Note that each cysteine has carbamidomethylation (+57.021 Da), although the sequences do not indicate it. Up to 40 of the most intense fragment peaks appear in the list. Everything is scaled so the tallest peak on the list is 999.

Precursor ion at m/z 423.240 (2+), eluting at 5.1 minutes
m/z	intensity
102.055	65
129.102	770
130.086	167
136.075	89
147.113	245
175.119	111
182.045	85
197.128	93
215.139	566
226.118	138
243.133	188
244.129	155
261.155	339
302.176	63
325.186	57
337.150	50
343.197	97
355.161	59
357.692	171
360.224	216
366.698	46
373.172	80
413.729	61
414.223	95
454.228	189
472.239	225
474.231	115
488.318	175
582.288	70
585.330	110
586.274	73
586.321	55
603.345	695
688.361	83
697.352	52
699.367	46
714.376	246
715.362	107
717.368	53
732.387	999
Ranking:
1. IEDKVNK 99%
Modified residues: none; Explained intensity: 79%; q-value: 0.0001; Precursor neutral mass: 844.465 Da; Order taken from the database: none
Annotated peaks: {"147.11": "y1", "261.16": "y2", "360.22": "y3", "488.32": "y4", "603.35": "y5", "302.18": "y5²⁺", "732.39": "y6", "366.70": "y6²⁺", "243.13": "b2", "699.37": "b6", "129.10": "y1-H2O", "130.09": "y1-NH3", "244.13": "y2-NH3", "343.20": "y3-NH3", "586.32": "y5-NH3", "714.38": "y6-H2O", "715.36": "y6-NH3", "357.69": "y6-H2O²⁺", "215.14": "a2", "355.16": "int EDK-H2O", "373.17": "int EDK", "472.24": "int EDKV", "102.06": "E immonium"}

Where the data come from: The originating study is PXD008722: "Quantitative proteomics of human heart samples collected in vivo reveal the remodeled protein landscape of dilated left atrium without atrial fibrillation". Organism of origin: Homo sapiens. Sample conditions: material: right atrium biopsy; clinical group: mitral valve regurgitation; fraction: 2. The protease used was trypsin. Mass spectrometer Q Exactive, fragmentation HCD.